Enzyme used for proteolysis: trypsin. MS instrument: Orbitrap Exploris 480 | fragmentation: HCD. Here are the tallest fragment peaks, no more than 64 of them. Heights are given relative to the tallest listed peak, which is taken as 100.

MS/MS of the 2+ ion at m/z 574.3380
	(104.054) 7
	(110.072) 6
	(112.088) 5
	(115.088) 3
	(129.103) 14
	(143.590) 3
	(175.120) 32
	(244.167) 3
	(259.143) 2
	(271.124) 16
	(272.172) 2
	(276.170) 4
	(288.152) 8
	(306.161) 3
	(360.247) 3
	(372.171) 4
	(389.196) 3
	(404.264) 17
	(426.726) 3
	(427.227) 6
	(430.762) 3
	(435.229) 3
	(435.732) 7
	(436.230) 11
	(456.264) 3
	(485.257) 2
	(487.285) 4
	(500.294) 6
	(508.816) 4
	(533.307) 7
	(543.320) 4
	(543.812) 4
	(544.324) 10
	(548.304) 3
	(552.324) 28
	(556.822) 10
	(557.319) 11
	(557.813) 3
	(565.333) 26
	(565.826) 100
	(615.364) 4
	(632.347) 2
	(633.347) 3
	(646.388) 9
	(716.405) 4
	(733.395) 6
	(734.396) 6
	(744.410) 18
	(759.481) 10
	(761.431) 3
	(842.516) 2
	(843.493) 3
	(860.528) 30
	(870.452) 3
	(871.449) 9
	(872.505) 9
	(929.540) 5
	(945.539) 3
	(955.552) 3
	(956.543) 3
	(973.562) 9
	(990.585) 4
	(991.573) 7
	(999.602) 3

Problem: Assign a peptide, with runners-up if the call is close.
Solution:
#1 MRTLLEKTR (confidence 99%)

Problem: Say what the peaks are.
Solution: 104.054 -> immonium M; 112.088 -> immonium R-NH3; 175.120 -> y(1); 259.143 -> y(2)-NH3; 271.124 -> b(2)-NH3; 276.170 -> y(2); 288.152 -> b(2); 372.171 -> b(3)-NH3; 389.196 -> b(3); 404.264 -> y(3); 430.762 -> y(7) 2+; 485.257 -> b(4)-NH3; 487.285 -> b(8) 2+; 500.294 -> y(8)-NH3 2+; 508.816 -> y(8) 2+; 533.307 -> y(4); 565.333 -> prec-H2O 2+; 565.826 -> prec-NH3 2+; 615.364 -> b(5); 646.388 -> y(5); 744.410 -> b(6); 759.481 -> y(6); 842.516 -> y(7)-H2O; 843.493 -> y(7)-NH3; 860.528 -> y(7); 872.505 -> b(7); 955.552 -> b(8)-H2O; 956.543 -> b(8)-NH3; 973.562 -> b(8); 999.602 -> y(8)-NH3

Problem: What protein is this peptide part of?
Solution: Global transcriptional regulator CodY (codY, A0A8S0XCK3), residues 1 to 9.